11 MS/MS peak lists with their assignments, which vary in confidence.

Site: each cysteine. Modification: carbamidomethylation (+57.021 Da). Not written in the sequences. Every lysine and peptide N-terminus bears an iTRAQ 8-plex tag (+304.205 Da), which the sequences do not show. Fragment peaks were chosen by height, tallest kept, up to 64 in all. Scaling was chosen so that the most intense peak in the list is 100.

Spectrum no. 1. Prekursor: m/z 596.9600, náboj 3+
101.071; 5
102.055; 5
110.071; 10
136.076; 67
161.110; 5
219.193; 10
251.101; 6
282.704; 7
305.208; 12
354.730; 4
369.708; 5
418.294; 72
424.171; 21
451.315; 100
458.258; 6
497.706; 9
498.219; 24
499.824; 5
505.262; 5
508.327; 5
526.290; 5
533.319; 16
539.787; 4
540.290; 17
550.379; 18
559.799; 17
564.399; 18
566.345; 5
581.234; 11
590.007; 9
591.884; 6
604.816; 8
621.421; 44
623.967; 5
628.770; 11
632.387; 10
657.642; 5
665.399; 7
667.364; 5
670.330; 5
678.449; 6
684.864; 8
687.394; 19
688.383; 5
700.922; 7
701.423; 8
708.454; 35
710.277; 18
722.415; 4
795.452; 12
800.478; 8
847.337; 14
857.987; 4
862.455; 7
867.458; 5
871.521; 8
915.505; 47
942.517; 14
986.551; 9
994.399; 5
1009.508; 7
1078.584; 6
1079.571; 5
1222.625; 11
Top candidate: IDVYFHEGM[Dioxidation]EGR - high
Fragment annotation: 102.055 E immonium; 110.071 H immonium; 136.076 Y immonium; 418.294 b1; 424.171 y7++; 497.706 y8++; 533.319 b2; 540.290 b6++; 581.234 y5; 604.816 b7++; 628.770 y10++; 632.387 b3; 710.277 y6; 795.452 b4; 847.337 y7; 942.517 b5; 994.399 y8; 1079.571 b6

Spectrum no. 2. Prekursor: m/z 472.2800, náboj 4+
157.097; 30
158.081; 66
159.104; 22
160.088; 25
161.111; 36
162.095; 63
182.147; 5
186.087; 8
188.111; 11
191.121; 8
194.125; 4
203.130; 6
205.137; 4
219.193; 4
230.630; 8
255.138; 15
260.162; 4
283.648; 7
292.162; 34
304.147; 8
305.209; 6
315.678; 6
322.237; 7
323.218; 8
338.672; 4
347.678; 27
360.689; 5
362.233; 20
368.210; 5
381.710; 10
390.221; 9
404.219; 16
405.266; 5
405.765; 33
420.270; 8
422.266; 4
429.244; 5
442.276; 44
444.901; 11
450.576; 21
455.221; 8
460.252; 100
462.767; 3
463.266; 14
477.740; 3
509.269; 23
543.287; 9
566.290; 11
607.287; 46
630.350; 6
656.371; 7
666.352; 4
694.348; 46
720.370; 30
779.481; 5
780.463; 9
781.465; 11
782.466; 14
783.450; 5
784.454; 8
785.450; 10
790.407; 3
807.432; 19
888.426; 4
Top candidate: no reliable match

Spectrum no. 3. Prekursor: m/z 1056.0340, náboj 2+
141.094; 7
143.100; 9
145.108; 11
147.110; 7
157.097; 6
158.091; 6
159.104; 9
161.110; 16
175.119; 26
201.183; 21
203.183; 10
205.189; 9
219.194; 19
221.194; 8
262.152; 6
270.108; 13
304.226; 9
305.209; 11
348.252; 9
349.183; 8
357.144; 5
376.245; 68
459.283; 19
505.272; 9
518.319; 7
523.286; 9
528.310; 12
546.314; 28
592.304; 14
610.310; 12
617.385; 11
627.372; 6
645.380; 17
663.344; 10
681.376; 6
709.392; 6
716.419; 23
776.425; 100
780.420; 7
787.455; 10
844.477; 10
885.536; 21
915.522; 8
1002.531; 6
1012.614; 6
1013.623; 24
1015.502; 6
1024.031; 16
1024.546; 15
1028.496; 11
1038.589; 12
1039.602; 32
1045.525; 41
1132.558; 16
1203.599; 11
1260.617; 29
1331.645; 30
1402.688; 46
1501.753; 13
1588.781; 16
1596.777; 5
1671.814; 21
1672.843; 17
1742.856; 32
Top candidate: AM[Oxidation]SVAAGASPGDLASGVSSR - very high
Fragment annotation: 157.097 GV internal; 158.091 y1-NH3; 175.119 y1; 262.152 y2; 270.108 PGD internal; 348.252 a1; 349.183 y3; 376.245 b1; 459.283 b2-CH4SO; 505.272 y5; 523.286 b2; 546.314 b3-CH4SO; 592.304 y6; 610.310 b3; 663.344 y7; 709.392 b4; 716.419 b5-CH4SO; 776.425 y8; 780.420 b5; 787.455 b6-CH4SO; 844.477 b7-CH4SO; 915.522 b8-CH4SO; 1028.496 y11-NH3; 1045.525 y11; 1132.558 y12; 1203.599 y13; 1260.617 y14; 1331.645 y15; 1402.688 y16; 1501.753 y17; 1588.781 y18

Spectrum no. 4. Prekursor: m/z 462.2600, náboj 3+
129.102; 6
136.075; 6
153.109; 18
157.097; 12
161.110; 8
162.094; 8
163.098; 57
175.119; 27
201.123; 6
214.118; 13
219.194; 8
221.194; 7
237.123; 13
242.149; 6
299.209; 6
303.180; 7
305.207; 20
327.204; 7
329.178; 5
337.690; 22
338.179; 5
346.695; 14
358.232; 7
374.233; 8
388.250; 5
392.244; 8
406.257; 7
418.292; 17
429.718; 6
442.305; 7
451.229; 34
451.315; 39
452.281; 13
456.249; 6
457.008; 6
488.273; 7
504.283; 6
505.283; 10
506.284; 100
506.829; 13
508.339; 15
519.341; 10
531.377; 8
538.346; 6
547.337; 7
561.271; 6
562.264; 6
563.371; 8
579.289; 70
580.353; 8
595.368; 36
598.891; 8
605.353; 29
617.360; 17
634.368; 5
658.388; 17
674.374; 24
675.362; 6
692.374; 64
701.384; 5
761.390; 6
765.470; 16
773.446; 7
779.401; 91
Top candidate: SNVSLQFER via the M+1 peak - very high
Fragment annotation: 175.119 y1; 201.123 SL internal; 214.118 NV internal; 242.149 LQ internal; 337.690 y5-H2O++; 338.179 y5-NH3++; 346.695 y5++; 392.244 b1; 451.229 y3; 456.249 parent-NH3+++; 488.273 b2-H2O; 506.284 b2; 561.271 y4-H2O; 562.264 y4-NH3; 579.289 y4; 605.353 b3; 674.374 b4-H2O; 675.362 b4-NH3; 692.374 y5; 761.390 y6-H2O; 779.401 y6

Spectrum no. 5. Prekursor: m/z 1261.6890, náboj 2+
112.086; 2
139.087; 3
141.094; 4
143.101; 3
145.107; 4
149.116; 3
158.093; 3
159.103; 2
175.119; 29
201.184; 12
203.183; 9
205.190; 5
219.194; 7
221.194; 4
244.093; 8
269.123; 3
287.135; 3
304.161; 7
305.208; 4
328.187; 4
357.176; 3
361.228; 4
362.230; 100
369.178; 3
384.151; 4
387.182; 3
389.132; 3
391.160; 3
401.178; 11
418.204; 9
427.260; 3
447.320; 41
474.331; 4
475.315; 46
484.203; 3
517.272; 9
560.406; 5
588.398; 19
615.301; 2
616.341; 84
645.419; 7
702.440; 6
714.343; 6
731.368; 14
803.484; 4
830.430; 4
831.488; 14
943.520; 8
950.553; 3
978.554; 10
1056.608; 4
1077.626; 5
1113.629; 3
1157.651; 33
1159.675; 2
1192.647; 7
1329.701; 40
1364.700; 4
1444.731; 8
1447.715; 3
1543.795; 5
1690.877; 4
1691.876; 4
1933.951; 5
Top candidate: GILGGEFVDGDTILVDVVNER via the M+1 peak - very high
Fragment annotation: 112.086 R-NH3 immonium; 158.093 y1-NH3; 175.119 y1; 244.093 NE internal; 287.135 y2-NH3; 304.161 y2; 328.187 LVD internal; 357.176 LGGE internal; 362.230 b1; 389.132 DGDT internal; 391.160 GGEF internal; 401.178 y3-NH3; 418.204 y3; 447.320 a2; 475.315 b2; 517.272 y4; 560.406 a3; 588.398 b3; 616.341 y5; 645.419 b4; 702.440 b5; 714.343 y6-NH3; 731.368 y6; 830.430 y7; 831.488 b6; 943.520 y8; 978.554 b7; 1056.608 y9; 1077.626 b8; 1157.651 y10; 1192.647 b9; 1329.701 y12; 1364.700 b11; 1444.731 y13; 1543.795 y14; 1690.877 y15; 1691.876 y15 M+1; 1933.951 y18

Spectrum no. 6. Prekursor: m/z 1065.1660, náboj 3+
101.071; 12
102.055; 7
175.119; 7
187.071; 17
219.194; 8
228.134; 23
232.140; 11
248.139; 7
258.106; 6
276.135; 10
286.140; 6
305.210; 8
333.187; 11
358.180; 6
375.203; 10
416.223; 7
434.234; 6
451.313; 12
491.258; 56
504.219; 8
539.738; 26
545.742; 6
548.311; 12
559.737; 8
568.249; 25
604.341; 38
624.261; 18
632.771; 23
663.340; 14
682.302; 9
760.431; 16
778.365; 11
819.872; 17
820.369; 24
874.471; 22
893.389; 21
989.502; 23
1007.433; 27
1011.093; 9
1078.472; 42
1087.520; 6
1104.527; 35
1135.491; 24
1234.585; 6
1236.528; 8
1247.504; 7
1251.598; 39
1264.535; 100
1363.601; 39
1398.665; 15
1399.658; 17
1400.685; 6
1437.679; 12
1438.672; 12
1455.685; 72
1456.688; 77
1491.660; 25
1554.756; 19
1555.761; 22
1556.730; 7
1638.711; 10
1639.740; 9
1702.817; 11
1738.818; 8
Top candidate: GWDDDNAGEVQFVGFFDDNGVIGTTGR via the M+1 peak - very high
Fragment annotation: 101.071 Q immonium; 102.055 E immonium; 175.119 y1; 187.071 GE internal; 228.134 VQ internal; 232.140 y2; 248.139 QF-CO internal; 258.106 AGE internal; 276.135 QF internal; 286.140 GEV internal; 305.210 cleaved tag; 333.187 y3; 375.203 VQF internal; 416.223 y4-H2O; 434.234 y4; 491.258 y5; 548.311 b2; 604.341 y6; 663.340 b3; 760.431 y8; 778.365 b4; 874.471 y9; 893.389 b5; 989.502 y10; 1007.433 b6; 1078.472 b7; 1104.527 y11; 1135.491 b8; 1247.504 b9-NH3; 1251.598 y12; 1264.535 b9; 1363.601 b10; 1398.665 y13; 1399.658 y13 M+1; 1437.679 y14-H2O; 1438.672 y14-NH3; 1455.685 y14; 1456.688 y14 M+1; 1491.660 b11; 1554.756 y15; 1555.761 y15 M+1; 1638.711 b12

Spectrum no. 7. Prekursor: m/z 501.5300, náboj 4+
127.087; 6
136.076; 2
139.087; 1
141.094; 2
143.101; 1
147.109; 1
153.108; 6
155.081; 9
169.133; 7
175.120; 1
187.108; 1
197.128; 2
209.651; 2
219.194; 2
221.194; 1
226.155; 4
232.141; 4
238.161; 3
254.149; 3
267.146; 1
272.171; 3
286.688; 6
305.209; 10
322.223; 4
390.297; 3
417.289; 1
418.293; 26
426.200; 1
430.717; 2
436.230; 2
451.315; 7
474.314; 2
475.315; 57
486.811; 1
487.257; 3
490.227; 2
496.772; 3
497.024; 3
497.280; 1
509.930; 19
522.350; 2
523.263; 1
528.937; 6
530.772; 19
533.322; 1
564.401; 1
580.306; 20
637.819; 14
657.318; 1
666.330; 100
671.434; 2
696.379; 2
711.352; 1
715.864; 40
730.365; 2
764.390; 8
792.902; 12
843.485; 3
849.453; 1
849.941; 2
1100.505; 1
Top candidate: IGPVGDVSLVRDEEGR via the M+1 peak - very high
Fragment annotation: 127.087 GP-CO internal; 155.081 GP internal; 169.133 PV-CO internal; 175.120 y1; 187.108 VS internal; 197.128 PV internal; 232.141 y2; 254.149 GPV internal; 390.297 a1; 418.293 b1; 430.717 y7++; 475.315 b2; 487.257 y8++; 490.227 y4; 496.772 parent-H2O++++; 497.024 parent-NH3++++; 509.930 y14+++; 528.937 y15+++; 530.772 y9++; 580.306 y10++; 637.819 y11++; 657.318 y12-H2O++; 666.330 y12++; 671.434 b4; 715.864 y13++; 764.390 y14++; 792.902 y15++; 843.485 b6

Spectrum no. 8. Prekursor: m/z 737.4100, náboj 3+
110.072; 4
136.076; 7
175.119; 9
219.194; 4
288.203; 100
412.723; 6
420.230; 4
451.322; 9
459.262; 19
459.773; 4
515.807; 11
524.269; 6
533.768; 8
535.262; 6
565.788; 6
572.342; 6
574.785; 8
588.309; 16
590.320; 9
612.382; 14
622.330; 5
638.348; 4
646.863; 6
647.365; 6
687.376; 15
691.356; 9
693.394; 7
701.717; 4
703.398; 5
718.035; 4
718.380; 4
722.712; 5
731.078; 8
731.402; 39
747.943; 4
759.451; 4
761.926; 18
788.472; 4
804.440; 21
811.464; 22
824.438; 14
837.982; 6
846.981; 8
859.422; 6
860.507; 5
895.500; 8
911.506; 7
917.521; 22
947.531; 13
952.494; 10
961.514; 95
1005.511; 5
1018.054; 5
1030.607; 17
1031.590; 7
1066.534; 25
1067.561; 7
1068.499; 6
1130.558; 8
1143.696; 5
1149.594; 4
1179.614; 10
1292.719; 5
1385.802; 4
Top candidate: DDVGIILINQHVANDIR via the M+1 peak - very high
Fragment annotation: 110.072 H immonium; 175.119 y1; 288.203 y2; 412.723 y7++; 533.768 y9++; 535.262 b2; 588.309 y5; 590.320 y10++; 638.348 y11-NH3++; 646.863 y11++; 647.365 y11++ M+1; 687.376 y6; 691.356 b4; 703.398 y12++; 731.078 parent-H2O+++; 731.402 parent-NH3+++; 761.926 b11++; 804.440 b5; 811.464 b12++; 824.438 y7; 837.982 y15++; 846.981 b13++; 895.500 y16++; 917.521 b6; 952.494 y8; 961.514 b15++; 1018.054 b16++; 1030.607 b7; 1066.534 y9; 1143.696 b8; 1179.614 y10; 1292.719 y11; 1385.802 b10

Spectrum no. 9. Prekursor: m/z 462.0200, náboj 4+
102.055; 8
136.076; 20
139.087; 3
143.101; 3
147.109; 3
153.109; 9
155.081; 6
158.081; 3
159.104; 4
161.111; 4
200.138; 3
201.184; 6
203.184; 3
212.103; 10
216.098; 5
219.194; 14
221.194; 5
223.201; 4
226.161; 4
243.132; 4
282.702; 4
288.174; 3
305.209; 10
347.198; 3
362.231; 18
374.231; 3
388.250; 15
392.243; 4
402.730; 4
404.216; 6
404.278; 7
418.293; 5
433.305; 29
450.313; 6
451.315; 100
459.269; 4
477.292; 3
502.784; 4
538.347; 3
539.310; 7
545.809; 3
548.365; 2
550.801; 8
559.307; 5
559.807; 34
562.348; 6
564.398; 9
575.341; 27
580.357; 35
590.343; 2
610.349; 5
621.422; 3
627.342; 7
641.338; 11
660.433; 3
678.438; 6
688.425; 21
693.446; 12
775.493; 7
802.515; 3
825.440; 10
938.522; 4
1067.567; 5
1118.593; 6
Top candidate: SFATNIEPGGLK via the M+3 peak - very high
Fragment annotation: 102.055 E immonium; 212.103 PGG internal; 226.161 y1++; 282.702 y2++; 305.209 cleaved tag; 388.250 y5++; 392.243 b1; 433.305 y1-H2O; 451.315 y1; 539.310 b2; 564.398 y2; 610.349 b3; 621.422 y3; 660.433 y4-H2O; 678.438 y4; 775.493 y5; 825.440 b5; 938.522 b6; 1067.567 b7

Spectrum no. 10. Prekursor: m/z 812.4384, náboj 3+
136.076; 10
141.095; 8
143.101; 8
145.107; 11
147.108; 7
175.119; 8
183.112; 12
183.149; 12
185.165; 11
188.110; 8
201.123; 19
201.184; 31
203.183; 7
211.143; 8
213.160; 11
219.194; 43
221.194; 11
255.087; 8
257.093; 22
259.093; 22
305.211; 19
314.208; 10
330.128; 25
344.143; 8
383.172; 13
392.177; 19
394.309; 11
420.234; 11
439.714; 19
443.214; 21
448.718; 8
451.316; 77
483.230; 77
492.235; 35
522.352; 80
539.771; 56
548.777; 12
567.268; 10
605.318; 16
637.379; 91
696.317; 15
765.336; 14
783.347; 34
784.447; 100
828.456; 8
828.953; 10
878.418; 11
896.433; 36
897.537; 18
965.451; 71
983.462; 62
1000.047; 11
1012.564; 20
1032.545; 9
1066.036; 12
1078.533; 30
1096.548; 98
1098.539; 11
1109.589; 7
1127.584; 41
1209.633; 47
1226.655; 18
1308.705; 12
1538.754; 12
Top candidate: DM[Oxidation]Q[Deamidated]SISLLVDDLFDAK - very high
Fragment annotation: 183.112 SI-H2O internal; 185.165 LV-CO internal; 201.123 SI internal; 213.160 LV internal; 305.211 cleaved tag; 314.208 ISL internal; 330.128 VDD internal; 344.143 DDL internal; 420.234 b1; 443.214 LVDD internal; 451.316 y1; 522.352 y2; 567.268 b2; 605.318 y8-NH3++; 637.379 y3; 696.317 b3; 765.336 b4-H2O; 783.347 b4; 784.447 y4; 878.418 b5-H2O; 896.433 b5; 897.537 y5; 965.451 b6-H2O; 983.462 b6; 1012.564 y6; 1032.545 b7-CH4SO; 1078.533 b7-H2O; 1096.548 b7; 1109.589 y7-H2O; 1127.584 y7; 1209.633 b8; 1226.655 y8; 1308.705 b9; 1538.754 b11

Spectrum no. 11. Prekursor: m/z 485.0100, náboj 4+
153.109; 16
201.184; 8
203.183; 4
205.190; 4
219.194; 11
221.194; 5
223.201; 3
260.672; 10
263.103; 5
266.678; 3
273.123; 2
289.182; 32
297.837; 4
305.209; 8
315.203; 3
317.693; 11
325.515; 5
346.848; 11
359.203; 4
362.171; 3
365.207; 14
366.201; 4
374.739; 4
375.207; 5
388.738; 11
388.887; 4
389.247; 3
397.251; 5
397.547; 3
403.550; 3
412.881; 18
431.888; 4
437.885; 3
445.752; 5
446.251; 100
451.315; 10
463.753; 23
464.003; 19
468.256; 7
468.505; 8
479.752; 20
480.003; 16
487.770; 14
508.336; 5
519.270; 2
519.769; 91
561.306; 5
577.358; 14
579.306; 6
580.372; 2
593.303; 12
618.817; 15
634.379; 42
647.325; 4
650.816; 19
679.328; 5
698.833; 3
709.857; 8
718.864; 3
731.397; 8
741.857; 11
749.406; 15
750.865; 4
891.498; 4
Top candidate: RAPFDMFDGGSK via the M+1 peak - low
Fragment annotation: 260.672 y2-H2O++; 266.678 b2++; 289.182 y3-H2O++; 305.209 cleaved tag; 315.203 b3++; 317.693 y4-H2O++; 375.207 y5-H2O++; 388.738 b4++; 446.251 b5++; 451.315 y1; 577.358 y3-H2O; 634.379 y4-H2O; 749.406 y5-H2O; 891.498 b5

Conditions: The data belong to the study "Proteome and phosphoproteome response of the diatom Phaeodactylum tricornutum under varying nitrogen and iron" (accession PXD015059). The sample comes from Phaeodactylum tricornutum. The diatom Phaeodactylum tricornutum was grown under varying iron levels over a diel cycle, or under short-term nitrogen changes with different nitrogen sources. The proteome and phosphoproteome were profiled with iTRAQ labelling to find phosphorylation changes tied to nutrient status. The protein sample was treated with trypsin for digestion. The spectra were recorded on LTQ Orbitrap Velos.